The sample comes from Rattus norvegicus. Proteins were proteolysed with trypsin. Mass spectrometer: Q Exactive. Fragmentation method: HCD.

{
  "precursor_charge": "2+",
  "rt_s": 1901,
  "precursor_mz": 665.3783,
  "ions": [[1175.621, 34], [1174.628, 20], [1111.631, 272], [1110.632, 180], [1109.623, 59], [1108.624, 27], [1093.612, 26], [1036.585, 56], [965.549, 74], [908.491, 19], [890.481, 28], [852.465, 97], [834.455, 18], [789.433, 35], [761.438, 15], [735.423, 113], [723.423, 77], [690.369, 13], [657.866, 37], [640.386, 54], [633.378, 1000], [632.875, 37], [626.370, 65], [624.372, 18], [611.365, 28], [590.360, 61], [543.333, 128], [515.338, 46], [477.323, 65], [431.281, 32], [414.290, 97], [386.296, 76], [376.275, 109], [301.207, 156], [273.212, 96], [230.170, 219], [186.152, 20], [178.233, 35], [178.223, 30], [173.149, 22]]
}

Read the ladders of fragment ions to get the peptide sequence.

For the precursor at m/z 665.3783 in charge state 2+, the neutral mass is 1328.742 Da.

The y-ion series, read from the C-terminus, with a start of 19.018 (water plus a proton):
y1 376.275: +357.257 = K(+229.16)
y2 477.323: +101.048 = T
y3 640.386: +163.063 = Y
Intact peptide (MH+) less the final y ion: 689.36 = a stretch of undetermined residues

b ladder as read from the N-terminus, with a proton (1.007) as the base:
b1 301.207: +300.200 = A with the terminal +229.16
b2 414.290: +113.083 = L/I
b3 543.333: +129.043 = E
b4 690.369: +147.036 = M(+15.99)
MH+ less water exceeds the last b ion by 621.37, corresponding to a stretch of undetermined residues

The peptide (tmt)-AIEM(ox)YTK(tmt) is the match, with a theoretical mass of 1328.742 Da. The steps do not tell L from I, so the letters chosen there are not shown by the ladders.

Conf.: confident
Assigned peaks:
230.17	intact tag
273.21	a1
301.21	b1
376.28	y1
386.30	a2
414.29	b2
477.32	y2
515.34	a3
543.33	b3
626.37	b4-CH4SO
633.38	precursor-CH4SO++
640.39	y3
690.37	b4
723.42	y4-CH4SO
789.43	b5-CH4SO
852.47	y5-CH4SO
890.48	b6-CH4SO
965.55	y6-CH4SO